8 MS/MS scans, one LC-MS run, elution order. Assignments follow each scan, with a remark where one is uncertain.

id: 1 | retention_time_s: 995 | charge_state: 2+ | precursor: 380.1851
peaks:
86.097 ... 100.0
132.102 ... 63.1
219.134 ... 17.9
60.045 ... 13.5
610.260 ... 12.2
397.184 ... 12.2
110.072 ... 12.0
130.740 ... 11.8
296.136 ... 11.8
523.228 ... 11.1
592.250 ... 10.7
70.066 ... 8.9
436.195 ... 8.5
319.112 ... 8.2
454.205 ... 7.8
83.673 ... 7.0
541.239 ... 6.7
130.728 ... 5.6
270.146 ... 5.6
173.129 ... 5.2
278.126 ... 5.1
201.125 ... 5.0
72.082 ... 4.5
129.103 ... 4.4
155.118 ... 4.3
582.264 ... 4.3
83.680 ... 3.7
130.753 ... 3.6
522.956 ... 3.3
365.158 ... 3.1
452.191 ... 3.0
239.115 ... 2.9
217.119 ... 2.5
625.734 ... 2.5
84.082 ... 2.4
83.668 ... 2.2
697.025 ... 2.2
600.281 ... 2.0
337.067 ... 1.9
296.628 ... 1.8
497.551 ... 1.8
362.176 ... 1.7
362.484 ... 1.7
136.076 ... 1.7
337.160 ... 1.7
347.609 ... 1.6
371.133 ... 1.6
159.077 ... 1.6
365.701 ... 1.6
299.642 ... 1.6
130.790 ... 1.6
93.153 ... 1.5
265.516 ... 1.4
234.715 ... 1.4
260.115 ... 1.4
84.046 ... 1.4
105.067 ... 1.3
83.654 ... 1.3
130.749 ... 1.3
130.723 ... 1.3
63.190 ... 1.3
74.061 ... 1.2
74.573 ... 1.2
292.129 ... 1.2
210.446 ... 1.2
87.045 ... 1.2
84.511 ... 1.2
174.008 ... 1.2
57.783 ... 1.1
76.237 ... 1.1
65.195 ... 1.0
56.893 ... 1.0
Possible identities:
1. ASHTGSSL, probability 90%
Cleavages seen: 6 of 7
Annotation: 132.102 is y1, 219.134 is y2, 159.077 is b2, 296.136 is b3, 397.184 is b4, 454.205 is b5, 541.239 is b6, 201.125 is y2-H2O, 278.126 is b3-H2O, 436.195 is b5-H2O, 523.228 is b6-H2O, 610.260 is b7-H2O, 239.115 is int HT, 60.045 is imm. S, 74.061 is imm. T, 86.097 is imm. L/I, 110.072 is imm. H

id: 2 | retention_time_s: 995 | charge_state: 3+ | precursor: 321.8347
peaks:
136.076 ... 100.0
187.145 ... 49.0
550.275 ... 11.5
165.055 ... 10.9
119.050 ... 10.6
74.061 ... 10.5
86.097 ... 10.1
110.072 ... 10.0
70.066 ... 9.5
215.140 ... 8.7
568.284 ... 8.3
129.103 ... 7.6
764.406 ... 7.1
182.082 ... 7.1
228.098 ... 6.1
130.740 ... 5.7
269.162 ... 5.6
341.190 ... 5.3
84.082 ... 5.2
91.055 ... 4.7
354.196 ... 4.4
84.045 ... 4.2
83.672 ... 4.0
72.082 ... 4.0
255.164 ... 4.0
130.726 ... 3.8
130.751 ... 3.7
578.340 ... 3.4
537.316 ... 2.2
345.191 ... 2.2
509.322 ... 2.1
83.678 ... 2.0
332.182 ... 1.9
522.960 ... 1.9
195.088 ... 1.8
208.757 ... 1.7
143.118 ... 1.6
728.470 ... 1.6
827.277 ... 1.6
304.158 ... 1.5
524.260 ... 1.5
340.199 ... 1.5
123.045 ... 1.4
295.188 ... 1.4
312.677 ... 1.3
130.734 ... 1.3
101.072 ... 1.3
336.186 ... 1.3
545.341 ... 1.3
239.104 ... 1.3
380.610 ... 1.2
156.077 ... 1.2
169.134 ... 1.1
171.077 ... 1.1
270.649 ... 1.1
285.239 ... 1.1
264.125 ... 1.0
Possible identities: unassigned

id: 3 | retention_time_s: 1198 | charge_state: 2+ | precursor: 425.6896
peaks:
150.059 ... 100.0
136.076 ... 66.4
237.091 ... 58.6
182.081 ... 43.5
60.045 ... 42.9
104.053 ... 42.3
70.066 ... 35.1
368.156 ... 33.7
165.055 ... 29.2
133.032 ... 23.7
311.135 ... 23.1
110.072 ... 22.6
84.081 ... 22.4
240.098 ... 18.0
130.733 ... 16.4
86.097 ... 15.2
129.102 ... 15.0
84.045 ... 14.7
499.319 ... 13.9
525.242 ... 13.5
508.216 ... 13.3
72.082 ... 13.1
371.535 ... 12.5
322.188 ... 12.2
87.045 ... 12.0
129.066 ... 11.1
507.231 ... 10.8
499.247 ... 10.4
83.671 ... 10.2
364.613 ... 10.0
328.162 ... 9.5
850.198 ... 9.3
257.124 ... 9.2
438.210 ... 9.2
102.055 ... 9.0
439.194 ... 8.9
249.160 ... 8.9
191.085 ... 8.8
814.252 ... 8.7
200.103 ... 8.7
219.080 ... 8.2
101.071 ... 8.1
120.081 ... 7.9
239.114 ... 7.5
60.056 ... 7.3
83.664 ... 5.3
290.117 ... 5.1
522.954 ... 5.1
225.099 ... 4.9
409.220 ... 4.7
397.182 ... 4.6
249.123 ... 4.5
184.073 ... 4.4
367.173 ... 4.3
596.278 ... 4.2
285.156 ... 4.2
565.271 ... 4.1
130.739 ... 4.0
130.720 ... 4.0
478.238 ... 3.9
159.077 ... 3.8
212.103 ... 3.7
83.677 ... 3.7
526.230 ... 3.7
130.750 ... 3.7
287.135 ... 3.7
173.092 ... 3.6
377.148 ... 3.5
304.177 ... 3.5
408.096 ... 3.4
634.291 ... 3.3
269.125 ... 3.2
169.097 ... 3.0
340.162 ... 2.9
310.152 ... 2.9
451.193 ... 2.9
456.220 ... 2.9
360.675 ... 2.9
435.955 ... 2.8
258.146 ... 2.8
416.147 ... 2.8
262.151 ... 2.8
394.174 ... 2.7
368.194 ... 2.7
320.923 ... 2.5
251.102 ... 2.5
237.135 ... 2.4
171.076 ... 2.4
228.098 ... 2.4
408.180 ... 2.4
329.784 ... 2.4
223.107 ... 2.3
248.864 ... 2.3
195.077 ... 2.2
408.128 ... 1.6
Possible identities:
1. QQAGASASM, probability 95%
Cleavages seen: 5 of 8
Annotation: 150.059 is y1, 237.091 is y2, 257.124 is b2, 328.162 is b3, 456.220 is b5, 219.080 is y2-H2O, 290.117 is y3-H2O, 377.148 is y4-H2O, 239.114 is b2-H2O, 240.098 is b2-NH3, 310.152 is b3-H2O, 311.135 is b3-NH3, 367.173 is b4-H2O, 368.156 is b4-NH3, 438.210 is b5-H2O, 439.194 is b5-NH3, 525.242 is b6-H2O, 526.230 is b6-NH3, 596.278 is b7-H2O, 101.071 is a1, 200.103 is int AGA, 287.135 is int AGAS, 60.045 is imm. S, 84.045 is imm. Q-NH3, 104.053 is imm. M

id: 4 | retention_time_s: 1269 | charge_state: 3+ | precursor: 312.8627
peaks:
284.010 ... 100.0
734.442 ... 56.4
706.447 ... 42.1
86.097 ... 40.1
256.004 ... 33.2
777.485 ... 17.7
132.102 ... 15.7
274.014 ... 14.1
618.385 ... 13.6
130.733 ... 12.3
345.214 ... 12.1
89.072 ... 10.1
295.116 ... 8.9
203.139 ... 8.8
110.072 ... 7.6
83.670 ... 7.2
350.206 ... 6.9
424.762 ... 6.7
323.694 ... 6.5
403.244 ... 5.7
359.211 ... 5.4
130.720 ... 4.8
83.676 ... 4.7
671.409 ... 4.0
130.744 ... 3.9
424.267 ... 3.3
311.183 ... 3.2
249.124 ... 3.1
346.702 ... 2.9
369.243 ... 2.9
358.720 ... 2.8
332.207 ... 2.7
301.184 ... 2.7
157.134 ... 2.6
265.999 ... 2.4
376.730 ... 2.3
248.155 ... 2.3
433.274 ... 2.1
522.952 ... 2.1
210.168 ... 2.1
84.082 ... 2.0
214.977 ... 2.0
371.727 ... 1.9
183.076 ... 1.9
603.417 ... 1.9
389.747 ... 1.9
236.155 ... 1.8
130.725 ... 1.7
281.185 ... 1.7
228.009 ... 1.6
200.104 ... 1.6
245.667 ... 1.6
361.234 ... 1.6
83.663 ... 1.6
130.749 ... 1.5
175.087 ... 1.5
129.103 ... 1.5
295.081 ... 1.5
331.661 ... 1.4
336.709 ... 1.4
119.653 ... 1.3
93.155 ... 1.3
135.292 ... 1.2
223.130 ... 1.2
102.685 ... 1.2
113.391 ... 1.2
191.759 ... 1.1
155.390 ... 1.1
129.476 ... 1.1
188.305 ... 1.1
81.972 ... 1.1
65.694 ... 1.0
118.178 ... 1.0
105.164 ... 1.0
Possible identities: no peptide assigned

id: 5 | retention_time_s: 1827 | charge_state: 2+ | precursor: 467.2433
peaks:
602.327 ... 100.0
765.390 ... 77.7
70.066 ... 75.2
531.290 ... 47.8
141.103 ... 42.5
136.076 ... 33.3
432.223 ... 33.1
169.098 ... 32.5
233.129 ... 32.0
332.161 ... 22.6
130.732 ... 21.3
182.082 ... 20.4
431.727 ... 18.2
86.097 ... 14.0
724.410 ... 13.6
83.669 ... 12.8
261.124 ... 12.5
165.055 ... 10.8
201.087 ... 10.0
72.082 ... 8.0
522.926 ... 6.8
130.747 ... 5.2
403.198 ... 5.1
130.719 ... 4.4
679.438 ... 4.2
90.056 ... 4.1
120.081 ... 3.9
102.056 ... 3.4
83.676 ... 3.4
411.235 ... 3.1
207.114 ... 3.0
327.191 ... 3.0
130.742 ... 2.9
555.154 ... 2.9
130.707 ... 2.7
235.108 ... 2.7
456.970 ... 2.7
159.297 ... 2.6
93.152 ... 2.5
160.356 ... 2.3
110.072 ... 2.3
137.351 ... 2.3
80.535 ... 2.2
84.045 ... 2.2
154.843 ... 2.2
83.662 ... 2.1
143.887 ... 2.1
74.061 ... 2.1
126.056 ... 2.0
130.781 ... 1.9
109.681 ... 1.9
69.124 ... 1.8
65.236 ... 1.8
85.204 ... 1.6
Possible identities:
1. APYAVGREA, probability 95%
Cleavages seen: 6 of 8
Annotation: 90.056 is y1, 432.223 is y4, 531.290 is y5, 602.327 is y6, 765.390 is y7, 431.727 is y8 2+, 169.098 is b2, 332.161 is b3, 403.198 is b4, 201.087 is y2-H2O, 141.103 is a2, 207.114 is int YA-CO, 233.129 is int PY-CO, 235.108 is int YA, 261.124 is int PY, 70.066 is imm. P, 72.082 is imm. V, 84.045 is imm. E-H2O, 102.056 is imm. E, 136.076 is imm. Y

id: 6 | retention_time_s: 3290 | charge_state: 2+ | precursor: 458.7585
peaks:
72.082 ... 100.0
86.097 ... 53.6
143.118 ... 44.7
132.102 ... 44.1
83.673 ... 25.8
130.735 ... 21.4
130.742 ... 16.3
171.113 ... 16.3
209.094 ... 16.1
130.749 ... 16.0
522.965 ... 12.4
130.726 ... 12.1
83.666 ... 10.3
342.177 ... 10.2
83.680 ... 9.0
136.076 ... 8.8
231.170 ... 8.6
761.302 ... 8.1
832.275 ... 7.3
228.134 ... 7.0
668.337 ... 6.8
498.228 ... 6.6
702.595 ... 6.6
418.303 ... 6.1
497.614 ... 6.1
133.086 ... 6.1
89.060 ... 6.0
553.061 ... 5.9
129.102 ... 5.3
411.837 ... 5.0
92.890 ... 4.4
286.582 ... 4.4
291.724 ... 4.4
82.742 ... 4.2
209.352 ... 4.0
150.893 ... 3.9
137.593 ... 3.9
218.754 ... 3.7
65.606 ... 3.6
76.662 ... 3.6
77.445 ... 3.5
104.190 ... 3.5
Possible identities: unassigned

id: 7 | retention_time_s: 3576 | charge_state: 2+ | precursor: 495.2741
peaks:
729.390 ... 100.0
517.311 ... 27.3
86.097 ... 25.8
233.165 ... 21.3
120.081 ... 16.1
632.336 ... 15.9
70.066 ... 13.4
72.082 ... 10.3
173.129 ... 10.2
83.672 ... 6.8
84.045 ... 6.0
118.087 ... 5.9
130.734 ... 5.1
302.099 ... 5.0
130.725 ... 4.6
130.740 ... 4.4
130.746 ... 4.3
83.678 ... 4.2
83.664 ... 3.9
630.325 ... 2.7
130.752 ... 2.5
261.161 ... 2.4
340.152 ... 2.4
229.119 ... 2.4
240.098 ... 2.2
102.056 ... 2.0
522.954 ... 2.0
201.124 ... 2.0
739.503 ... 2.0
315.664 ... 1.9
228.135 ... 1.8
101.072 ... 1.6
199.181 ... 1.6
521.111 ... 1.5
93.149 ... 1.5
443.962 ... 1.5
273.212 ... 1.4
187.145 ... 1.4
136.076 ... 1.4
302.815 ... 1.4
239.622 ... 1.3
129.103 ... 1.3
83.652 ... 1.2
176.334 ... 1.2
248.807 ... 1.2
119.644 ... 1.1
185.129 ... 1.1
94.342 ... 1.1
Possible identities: none found

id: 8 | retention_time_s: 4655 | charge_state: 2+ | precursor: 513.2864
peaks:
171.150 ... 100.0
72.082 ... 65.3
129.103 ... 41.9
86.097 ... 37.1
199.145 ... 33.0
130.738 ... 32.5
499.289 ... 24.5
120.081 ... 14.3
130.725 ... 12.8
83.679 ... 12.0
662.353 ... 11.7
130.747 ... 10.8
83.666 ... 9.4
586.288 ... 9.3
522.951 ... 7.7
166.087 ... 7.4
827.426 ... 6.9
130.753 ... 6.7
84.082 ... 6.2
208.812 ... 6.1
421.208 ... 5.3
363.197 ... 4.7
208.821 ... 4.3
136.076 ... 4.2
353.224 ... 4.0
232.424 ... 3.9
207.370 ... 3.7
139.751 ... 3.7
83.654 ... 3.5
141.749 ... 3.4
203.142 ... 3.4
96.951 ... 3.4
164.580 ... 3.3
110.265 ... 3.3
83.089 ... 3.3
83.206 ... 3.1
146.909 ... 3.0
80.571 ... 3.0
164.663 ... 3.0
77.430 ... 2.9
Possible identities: unknown

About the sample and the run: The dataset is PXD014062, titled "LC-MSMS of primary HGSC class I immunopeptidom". Source species: Homo sapiens. The sample: material: ovarian tumor tissue; clinical group: high-grade serous ovarian carcinoma; extract: MHC class I immunoprecipitated peptides (W6/32). Take into account that no protease digestion was applied to these peptides. Instrument of acquisition: Q Exactive HF.